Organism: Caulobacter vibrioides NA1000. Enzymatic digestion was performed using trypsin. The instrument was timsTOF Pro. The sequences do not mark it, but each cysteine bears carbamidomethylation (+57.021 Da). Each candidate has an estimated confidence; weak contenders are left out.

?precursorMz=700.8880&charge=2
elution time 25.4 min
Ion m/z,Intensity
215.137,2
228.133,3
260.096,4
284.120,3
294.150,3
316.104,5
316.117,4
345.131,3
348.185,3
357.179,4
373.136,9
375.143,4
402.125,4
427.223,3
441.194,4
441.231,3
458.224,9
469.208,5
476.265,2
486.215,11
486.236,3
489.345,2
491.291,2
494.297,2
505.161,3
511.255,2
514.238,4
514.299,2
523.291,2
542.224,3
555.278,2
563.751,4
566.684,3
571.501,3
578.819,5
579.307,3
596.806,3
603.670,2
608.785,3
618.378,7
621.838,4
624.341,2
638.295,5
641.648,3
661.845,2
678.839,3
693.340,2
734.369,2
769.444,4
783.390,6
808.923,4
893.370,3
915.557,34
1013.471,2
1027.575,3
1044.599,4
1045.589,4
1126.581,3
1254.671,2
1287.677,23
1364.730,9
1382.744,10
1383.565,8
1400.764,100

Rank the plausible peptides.
LGGEEPSIETIKK
Confidence: 99%

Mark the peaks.
228.133 (b3), 316.117 (internal-GEE), 357.179 (b4), 373.136 (internal-GGEE), 427.223 (internal-EPSI), 458.224 (a5), 486.215 (b5), 489.345 (y4), 578.819 (y10-NH3++), 618.378 (y5), 783.390 (b8), 915.557 (y8), 1013.471 (b10), 1027.575 (y9-NH3), 1044.599 (y9), 1126.581 (b11), 1254.671 (b12), 1287.677 (y12), 1400.764 (precursor)

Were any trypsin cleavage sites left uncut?
1, on the C-terminal side of K12.

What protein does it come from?
Elongation factor G (fusA, B8H414), residues 231 to 243.